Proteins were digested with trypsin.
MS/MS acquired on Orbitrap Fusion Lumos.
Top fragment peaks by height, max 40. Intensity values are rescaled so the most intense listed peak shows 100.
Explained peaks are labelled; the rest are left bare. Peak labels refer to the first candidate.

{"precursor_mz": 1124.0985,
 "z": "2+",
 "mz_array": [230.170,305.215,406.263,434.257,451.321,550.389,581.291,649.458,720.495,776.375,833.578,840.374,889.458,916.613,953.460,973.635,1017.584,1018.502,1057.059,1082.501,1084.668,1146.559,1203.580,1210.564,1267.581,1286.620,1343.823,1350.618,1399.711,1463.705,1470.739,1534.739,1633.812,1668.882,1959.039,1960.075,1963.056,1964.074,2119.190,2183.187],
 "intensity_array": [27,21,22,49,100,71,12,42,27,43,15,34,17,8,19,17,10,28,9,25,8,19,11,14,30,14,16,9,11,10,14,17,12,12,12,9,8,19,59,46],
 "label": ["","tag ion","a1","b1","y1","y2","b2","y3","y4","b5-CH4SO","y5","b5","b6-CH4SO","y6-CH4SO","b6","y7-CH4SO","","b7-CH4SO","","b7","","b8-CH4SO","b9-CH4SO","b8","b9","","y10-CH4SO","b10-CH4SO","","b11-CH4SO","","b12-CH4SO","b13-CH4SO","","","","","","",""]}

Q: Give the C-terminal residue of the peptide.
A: Lysine, K.

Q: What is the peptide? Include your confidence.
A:
* (+304.21)-EM(+15.99)SGDLEQGM(+15.99)LAVVK(+304.21) 0.99

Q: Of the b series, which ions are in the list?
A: b1, b2, b5, b6, b7, b8 and b9.

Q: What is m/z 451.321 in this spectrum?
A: m/z 451.321 is assigned as y1, that is, the last residue (K), charge 1+.

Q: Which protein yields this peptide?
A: Annexin A11 (Anxa11, P97384), residues 411 to 425.

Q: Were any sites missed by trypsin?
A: No.